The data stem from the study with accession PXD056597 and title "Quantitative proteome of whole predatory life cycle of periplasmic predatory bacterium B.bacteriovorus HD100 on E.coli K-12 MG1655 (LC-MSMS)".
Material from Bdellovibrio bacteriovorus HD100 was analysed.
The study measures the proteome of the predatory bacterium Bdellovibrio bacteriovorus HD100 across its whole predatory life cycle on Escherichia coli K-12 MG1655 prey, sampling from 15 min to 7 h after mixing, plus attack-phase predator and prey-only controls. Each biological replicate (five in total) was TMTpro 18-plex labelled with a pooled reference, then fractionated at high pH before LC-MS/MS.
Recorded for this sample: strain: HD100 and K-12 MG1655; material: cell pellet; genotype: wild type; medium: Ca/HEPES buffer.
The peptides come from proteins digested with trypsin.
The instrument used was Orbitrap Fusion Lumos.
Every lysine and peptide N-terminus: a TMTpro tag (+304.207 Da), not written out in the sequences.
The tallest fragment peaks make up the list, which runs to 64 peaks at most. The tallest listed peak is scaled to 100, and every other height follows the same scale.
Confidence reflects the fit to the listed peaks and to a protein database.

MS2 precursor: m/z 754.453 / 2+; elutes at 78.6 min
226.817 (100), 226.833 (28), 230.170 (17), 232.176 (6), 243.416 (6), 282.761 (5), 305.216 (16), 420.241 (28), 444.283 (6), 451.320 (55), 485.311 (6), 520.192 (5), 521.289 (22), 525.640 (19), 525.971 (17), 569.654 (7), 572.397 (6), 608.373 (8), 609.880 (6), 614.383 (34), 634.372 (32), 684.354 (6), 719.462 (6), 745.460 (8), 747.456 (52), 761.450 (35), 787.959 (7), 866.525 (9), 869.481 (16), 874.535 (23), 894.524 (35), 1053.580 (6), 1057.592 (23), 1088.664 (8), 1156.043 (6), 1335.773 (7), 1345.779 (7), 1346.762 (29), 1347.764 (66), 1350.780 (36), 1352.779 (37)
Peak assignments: whole tag at 305.216, b1 at 420.241, y1 at 451.320, b2 at 521.289, y2 at 614.383, b3 at 634.372, a4 at 719.462, b4 at 747.456, y3 at 761.450, a5 at 866.525, y4 at 874.535, b5 at 894.524, b6 at 1057.592, y6 at 1088.664
Match: DTLLFYK [confident]
Modifications: only the fixed ones
Chemical formula: C60[13C]14H116N10[15N]4O18
Theoretical neutral mass: 1506.8943 Da
Share of listed intensity explained: 44%
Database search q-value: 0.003
Protein match: Lipoprotein SmpA/OmlA domain-containing protein (Bd3069, Q6MIS9)
Position in protein: 66-72
Species: Bdellovibrio bacteriovorus
Measured neutral mass: 1506.891 Da